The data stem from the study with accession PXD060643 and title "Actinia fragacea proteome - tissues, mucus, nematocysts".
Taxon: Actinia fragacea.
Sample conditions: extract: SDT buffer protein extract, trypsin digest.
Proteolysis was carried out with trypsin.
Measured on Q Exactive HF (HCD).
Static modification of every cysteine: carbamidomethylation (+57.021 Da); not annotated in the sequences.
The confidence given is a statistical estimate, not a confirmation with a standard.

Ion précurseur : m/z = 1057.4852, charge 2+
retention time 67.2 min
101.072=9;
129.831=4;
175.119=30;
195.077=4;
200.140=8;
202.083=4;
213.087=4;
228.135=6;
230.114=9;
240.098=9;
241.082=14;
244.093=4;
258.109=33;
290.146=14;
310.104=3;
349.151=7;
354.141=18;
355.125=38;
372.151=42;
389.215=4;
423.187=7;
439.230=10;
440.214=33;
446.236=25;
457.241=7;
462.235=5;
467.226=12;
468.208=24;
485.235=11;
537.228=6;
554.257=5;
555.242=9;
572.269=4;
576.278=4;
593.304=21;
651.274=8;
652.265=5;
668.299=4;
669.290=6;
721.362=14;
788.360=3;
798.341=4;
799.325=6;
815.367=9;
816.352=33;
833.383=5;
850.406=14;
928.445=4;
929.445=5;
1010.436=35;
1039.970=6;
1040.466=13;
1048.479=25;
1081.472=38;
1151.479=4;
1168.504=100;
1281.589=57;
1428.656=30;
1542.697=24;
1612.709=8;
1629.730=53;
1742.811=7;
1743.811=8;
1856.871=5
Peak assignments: 101.072 [a1] | 175.119 [y1] | 200.140 [internal NI-CO] | 202.083 [internal SN] | 228.135 [internal NI] | 230.114 [a2] | 240.098 [b2-H2O] | 241.082 [b2-NH3] | 244.093 [internal EN] | 258.109 [b2] | 290.146 [y2] | 349.151 [internal SNF] | 354.141 [b3-H2O] | 355.125 [b3-NH3] | 372.151 [b3] | 389.215 [y3] | 446.236 [y4] | 457.241 [a4] | 462.235 [internal ISNF] | 467.226 [b4-H2O] | 468.208 [b4-NH3] | 485.235 [b4] | 554.257 [b5-H2O] | 555.242 [b5-NH3] | 572.269 [b5] | 576.278 [y5-NH3] | 593.304 [y5] | 668.299 [b6-H2O] | 669.290 [b6-NH3] | 721.362 [y6] | 815.367 [y14^2] | 816.352 [b7-NH3] | 833.383 [b7] | 850.406 [y7] | 928.445 [b8-H2O] | 929.445 [b8-NH3] | 1010.436 [y8] | 1048.479 [p-H2O^2] | 1081.472 [y9] | 1151.479 [y10-NH3] | 1168.504 [y10] | 1281.589 [y11] | 1428.656 [y12] | 1542.697 [y13] | 1612.709 [y14-NH3] | 1629.730 [y14] | 1742.811 [y15] | 1743.811 [y15 isotope] | 1856.871 [y16]
Call: QENISNFLSACEQFGVDR [99%]
Chemical formula: C89H136N26O32S
Theoretical neutral mass: 2112.9535 Da
Bonds covered: 16 of 17
Protein: Myophilin-like isoform X1 (LOC116302598, A0A6P8IMJ4)
Residues: 90-107
Neutral mass: 2112.956 Da
Cleavage: one end was not made by the enzyme